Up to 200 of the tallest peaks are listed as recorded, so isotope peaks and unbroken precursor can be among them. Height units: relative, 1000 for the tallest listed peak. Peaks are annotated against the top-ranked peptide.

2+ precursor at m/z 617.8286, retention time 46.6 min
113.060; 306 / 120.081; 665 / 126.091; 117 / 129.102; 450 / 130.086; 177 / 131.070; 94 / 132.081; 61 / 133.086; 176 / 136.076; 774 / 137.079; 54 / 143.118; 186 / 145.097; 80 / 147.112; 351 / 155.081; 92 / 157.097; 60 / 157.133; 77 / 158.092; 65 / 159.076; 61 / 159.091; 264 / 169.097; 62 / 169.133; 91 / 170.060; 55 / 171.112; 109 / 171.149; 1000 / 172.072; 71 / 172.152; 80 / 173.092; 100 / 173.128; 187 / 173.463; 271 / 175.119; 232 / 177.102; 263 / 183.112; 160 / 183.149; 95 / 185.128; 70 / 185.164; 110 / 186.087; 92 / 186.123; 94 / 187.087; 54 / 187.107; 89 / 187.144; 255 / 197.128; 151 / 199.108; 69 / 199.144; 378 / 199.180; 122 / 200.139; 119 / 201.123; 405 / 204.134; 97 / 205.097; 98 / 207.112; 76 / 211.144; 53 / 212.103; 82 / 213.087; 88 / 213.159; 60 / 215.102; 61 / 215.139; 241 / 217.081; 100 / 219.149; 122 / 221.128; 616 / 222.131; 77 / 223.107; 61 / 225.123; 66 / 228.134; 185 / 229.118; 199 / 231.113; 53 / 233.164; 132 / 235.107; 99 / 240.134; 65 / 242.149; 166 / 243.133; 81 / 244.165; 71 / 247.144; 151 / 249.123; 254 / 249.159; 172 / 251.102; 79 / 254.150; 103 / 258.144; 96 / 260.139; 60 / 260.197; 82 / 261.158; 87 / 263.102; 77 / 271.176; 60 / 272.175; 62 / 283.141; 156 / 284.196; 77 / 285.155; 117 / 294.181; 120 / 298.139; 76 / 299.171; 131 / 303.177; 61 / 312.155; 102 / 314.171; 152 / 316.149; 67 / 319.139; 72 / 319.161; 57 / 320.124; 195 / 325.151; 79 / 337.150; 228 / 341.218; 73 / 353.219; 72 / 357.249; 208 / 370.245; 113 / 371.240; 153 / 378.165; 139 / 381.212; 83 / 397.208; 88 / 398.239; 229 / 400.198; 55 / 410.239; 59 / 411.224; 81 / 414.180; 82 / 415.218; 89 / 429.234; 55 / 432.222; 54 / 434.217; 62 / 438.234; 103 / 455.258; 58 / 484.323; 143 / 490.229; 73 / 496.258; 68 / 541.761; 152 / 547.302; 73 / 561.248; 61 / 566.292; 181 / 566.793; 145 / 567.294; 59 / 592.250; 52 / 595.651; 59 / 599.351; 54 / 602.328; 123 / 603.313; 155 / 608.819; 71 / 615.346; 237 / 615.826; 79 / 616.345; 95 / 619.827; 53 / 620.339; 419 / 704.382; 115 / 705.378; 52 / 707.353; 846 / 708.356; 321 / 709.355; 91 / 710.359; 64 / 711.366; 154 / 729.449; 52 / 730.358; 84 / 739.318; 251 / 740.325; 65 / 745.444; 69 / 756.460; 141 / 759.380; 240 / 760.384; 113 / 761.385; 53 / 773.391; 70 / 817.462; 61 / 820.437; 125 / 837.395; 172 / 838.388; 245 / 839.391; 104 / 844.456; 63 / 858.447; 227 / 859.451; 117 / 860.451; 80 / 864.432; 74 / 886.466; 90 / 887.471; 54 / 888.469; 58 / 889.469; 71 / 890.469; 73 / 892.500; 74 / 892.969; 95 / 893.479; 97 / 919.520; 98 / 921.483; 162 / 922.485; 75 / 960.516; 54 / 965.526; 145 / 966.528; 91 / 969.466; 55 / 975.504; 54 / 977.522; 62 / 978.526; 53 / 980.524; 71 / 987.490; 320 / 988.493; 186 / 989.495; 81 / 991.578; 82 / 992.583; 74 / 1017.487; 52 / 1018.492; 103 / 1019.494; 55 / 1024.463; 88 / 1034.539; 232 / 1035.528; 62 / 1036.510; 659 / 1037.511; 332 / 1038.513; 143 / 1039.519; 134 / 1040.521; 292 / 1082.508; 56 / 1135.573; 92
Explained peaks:
147.11: y1 +K
294.18: y2 +F
496.26: y4 +AM
707.35: y6 +PN
820.44: y7 +L
921.48: y8 +T
1036.51: y9 +D
1135.57: y10 +V
199.14: b2 +VV
314.17: b3 +D
415.22: b4 +T
129.10: y1-H2O
130.09: y1-NH3
1018.49: y9-H2O
397.21: b4-H2O
171.15: a2
608.82: precursor-H2O 2+
283.14: internal PNA
298.14: internal VDT-H2O
316.15: internal VDT
414.18: internal PNAM
429.23: internal VDTL
561.25: internal PNAMF
120.08: immonium F
172.15: a2 M+1
708.36: y6 M+1
709.36: y6 M+2
710.36: y6 M+3
922.49: y8 M+1
1019.49: y9-H2O M+1
1037.51: y9 M+1
1038.51: y9 M+2
1039.52: y9 M+3
Best match: VVDTLPNAMFK
Match probability: 99%
Modifications: none
Elemental formula: C56H91N13O16S
Monoisotopic mass: 1233.6427 Da
Backbone bonds with an ion: 8 of 10
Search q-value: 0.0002
Measured neutral mass: 1233.643 Da

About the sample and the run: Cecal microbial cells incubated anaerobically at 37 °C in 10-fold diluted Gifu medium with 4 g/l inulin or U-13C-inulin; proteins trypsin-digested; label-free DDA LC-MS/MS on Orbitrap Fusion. The proteins were cleaved with trypsin. Data were collected with HCD fragmentation on Orbitrap Fusion.